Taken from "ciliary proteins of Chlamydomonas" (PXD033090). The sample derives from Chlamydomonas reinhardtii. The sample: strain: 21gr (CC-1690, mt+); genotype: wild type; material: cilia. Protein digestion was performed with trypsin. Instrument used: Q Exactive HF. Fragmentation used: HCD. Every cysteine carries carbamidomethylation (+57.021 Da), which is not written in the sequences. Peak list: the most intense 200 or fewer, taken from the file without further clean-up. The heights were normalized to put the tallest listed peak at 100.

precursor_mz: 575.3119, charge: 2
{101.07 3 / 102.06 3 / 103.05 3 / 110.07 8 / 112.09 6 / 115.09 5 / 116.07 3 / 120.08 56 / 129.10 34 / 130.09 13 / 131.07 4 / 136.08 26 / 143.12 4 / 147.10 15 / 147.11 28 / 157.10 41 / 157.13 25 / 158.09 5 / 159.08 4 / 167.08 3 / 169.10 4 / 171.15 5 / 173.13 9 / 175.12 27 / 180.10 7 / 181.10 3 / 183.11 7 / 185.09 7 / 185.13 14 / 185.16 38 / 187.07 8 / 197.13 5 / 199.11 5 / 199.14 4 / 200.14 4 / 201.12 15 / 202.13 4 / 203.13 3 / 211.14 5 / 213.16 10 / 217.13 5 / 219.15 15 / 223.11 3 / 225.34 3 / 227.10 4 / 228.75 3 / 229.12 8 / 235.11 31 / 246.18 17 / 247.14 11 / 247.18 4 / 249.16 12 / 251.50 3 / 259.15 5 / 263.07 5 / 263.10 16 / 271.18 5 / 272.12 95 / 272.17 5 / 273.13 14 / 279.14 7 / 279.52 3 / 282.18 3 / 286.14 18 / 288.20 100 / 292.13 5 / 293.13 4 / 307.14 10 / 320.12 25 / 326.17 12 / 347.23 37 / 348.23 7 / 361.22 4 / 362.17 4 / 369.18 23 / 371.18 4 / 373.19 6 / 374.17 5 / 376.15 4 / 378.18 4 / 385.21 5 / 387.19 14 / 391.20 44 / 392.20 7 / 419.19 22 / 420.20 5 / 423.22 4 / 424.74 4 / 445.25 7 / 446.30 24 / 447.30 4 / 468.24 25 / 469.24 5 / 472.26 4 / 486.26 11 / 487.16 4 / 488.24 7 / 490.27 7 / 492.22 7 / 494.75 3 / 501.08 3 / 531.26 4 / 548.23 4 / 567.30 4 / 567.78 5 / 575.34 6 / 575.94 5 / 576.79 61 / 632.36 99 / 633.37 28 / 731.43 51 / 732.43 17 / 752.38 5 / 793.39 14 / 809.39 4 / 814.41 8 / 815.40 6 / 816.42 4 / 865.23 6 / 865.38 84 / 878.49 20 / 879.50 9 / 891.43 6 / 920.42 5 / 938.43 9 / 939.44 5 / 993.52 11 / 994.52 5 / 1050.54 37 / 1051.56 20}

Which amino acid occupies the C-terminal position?
K, that is, lysine.

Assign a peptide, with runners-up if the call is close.
VGDFVGEVTVK
Posterior probability: 0.99
Also possible: none

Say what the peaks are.
147.11 y(1) | 246.18 y(2) | 347.23 y(3) | 446.30 y(4) | 632.36 y(6) | 731.43 y(7) | 878.49 y(8) | 993.52 y(9) | 1050.54 y(10) | 157.10 b(2) | 272.12 b(3) | 419.19 b(4) | 130.09 y(1)-NH3 | 129.10 a(2) | 391.20 a(4) | 286.14 int(VGE) | 320.12 int(GDF) | 362.17 int(DFV) | 385.21 int(VGEV) | 387.19 int(GEVT) | 102.06 immonium E | 120.08 immonium F | 247.18 y(2) 13C | 273.13 b(3) 13C | 348.23 y(3) 13C | 392.20 a(4) 13C | 420.20 b(4) 13C | 447.30 y(4) 13C | 633.37 y(6) 13C | 732.43 y(7) 13C | 879.50 y(8) 13C | 994.52 y(9) 13C

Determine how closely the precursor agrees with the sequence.
Compared with the calculated m/z (575.3111), the error amounts to +1.3 ppm.

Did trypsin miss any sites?
Zero.

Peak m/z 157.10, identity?
The peak at m/z 157.10 belongs to b(2), i.e. the first 2 residues (VG), charge 1+.

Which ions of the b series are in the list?
b2, b3 and b4.